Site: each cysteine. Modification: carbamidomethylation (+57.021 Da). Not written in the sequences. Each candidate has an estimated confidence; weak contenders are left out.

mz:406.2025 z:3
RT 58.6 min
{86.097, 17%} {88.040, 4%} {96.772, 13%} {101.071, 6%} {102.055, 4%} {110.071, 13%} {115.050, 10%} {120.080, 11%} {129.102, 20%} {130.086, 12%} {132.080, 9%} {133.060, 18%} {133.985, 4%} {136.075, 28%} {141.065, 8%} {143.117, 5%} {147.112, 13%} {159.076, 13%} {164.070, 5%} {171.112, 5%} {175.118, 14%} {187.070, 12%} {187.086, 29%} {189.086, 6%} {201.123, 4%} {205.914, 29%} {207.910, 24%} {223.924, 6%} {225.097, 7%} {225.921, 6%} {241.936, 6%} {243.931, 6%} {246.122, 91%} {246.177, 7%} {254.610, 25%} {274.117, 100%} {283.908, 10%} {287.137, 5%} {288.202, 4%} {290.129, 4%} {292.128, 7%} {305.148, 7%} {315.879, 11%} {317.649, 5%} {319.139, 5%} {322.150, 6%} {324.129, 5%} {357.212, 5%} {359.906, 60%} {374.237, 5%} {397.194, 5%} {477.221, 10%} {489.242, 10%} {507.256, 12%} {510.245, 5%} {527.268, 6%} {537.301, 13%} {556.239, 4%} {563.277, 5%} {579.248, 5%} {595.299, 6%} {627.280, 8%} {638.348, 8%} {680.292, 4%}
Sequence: PSHADATYQVK
ID confidence: 99%
Mods: none; Elemental formula: C53H81N15O18; Precursor mass error: -2.2 ppm; Explained intensity: 22%; Bond coverage: 7 of 10; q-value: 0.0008; Precursor neutral mass: 1215.586 Da; Order taken from the database: P1-H3, A4-D5
Fragment matches:
147.112  y1
246.177  y2
374.237  y3
537.301  y4
638.348  y5
322.150  b3
254.610  b5++
579.248  b6
290.129  b6++
680.292  b7
129.102  y1-H2O
130.086  y1-NH3
357.212  y3-NH3
88.040  imm(D)
101.071  imm(Q)
110.071  imm(H)
136.075  imm(Y)

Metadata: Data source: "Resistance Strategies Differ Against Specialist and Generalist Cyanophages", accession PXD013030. Conditions of this sample: organism: Synechococcus; treatment: cyanophage infection. Digestion enzyme: trypsin. The peptide ions were fragmented by HCD; the mass spectrometer was Q Exactive.